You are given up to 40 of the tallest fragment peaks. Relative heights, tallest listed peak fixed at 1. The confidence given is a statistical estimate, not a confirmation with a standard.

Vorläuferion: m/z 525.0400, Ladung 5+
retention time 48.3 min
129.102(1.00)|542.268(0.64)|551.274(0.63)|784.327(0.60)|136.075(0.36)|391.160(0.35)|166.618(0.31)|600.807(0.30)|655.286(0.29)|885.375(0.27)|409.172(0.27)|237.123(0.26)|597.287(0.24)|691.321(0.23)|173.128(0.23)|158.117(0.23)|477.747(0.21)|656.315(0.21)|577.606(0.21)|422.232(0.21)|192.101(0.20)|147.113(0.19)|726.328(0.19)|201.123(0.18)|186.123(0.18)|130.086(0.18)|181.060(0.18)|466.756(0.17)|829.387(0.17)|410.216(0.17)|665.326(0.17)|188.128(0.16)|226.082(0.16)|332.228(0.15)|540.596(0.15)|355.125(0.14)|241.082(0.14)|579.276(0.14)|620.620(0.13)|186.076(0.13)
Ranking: {"EDLKEEEEGKEEDEIKEDDGKK": "90%"}
Modifications: none
Chemical formula: C107H173N27O49
Calculated monoisotopic mass: 2620.1875 Da
Bond coverage: 6 of 21
Protein match: High mobility group nucleosome-binding domain-containing protein 5 (HMGN5, P82970)
Observed mass: 2620.164 Da
Fragment ions:
y1 147.113
y3 332.228
y3²⁺ 166.618
y6 691.321
y7²⁺ 410.216
y8²⁺ 466.756
y14³⁺ 540.596
y1-H2O 129.102
y1-NH3 130.086
b5-H2O 597.287
b6-H2O 726.328

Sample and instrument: Sample organism: Homo sapiens. Digestion protease: trypsin. Fragment ions were generated by HCD.